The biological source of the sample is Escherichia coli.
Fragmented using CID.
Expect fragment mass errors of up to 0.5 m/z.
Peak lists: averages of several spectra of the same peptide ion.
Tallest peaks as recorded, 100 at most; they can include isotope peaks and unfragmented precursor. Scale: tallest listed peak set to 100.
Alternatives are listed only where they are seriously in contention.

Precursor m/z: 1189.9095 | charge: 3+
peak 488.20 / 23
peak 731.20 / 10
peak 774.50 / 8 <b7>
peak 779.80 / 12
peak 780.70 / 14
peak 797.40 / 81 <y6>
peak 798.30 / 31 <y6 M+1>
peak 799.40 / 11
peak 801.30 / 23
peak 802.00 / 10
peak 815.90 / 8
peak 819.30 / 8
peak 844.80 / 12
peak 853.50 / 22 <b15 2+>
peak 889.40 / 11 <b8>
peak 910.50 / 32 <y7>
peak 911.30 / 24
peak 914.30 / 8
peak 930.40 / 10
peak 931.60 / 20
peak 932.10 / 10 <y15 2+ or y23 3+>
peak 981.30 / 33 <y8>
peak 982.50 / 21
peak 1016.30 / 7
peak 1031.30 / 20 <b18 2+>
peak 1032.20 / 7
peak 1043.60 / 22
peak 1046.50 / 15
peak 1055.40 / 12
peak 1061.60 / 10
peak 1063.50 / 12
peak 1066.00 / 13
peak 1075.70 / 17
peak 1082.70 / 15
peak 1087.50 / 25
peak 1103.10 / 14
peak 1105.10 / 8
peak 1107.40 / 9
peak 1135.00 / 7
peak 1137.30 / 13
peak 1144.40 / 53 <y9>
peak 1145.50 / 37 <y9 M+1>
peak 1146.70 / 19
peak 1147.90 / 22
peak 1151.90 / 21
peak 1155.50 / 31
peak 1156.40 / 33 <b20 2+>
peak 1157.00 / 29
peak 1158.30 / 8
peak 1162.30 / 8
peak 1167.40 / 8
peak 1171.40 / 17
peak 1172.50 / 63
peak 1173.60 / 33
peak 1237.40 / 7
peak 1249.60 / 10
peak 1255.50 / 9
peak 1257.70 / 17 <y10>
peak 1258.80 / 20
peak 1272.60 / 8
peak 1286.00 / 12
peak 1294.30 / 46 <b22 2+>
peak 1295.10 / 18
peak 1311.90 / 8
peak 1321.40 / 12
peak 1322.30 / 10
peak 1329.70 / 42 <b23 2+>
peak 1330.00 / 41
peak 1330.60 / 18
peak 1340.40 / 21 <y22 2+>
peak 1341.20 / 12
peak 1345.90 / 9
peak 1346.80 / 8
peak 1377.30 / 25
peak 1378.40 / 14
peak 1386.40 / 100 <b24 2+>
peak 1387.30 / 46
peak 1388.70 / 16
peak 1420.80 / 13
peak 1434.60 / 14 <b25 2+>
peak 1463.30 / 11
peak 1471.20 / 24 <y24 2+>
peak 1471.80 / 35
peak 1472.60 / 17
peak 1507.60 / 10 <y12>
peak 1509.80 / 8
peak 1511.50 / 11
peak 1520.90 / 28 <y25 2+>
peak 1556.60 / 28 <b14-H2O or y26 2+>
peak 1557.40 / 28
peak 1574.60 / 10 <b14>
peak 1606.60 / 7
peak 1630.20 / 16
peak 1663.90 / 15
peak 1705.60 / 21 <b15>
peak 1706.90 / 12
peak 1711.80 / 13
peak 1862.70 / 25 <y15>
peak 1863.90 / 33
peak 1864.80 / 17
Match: DKNVAVFDTAFHQTMPEESYLYALPYNLYK [99%]
Formula: C166H239N37O49S
Bond coverage: 13 of 29
Source protein: Acetate kinase (ackA, P0A6A3)
Position in protein: 143-172
Order taken from the database: D1-A5, T9-T14, P16-E18, S19-Y20, Y26-K30